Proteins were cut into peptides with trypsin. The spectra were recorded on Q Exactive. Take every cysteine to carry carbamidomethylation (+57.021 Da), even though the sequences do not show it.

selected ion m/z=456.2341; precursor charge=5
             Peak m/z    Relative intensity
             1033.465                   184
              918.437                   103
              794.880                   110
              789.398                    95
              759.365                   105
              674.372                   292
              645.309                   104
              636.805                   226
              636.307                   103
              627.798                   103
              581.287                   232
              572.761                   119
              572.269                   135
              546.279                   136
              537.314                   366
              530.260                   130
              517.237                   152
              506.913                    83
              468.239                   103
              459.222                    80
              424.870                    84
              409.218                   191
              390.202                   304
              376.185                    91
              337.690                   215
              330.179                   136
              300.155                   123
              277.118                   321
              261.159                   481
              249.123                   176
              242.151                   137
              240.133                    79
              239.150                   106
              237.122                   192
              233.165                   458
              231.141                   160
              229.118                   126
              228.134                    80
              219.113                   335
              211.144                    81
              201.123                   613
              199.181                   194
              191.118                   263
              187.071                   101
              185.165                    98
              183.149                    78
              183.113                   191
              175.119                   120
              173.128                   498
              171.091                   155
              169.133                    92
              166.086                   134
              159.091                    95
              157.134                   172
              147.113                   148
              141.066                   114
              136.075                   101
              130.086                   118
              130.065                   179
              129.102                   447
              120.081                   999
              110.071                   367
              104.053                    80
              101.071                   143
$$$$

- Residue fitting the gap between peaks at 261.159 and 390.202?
  Measured gap 129.043 versus residue mass 129.043: a match to glutamate (E).

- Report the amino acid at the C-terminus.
  Lysine, K.

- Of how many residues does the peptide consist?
  It has 19 residues.

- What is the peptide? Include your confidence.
  IFEVSLADLQKDEDHSFRK
P(correct): 99%
Not ruled out: none

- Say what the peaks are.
  - immonium F, 120.081
- SL internal, 201.123
- SL-28 internal, 173.128
- b2, 261.159
- a2, 233.165
- y1-18, 129.102
- immonium H, 110.071
- y4, 537.314
- FE internal, 277.118
- b3, 390.202
- y5, 674.372
- y9^2, 581.287
- y10-17^2, 636.805
- y5^2, 337.690
- SL-18 internal, 183.113
- y8, 1033.465
- FE-28 internal, 249.123
- y8^2, 517.237
- y1, 147.113
- immonium Q, 101.071
- LQ internal, 242.151
- y13^3, 530.260
- EV internal, 229.118
- LAD internal, 300.155
- y1-17, 130.086
- y13^2, 794.880
- y12^2, 759.365
- y10^2, 645.309
- y7, 918.437
- y10-18^2, 636.307
- y11^3, 468.239
- AD internal, 187.071
- y6, 789.398
- FEV internal, 376.185

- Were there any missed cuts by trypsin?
  n = 2; after K11 and R18.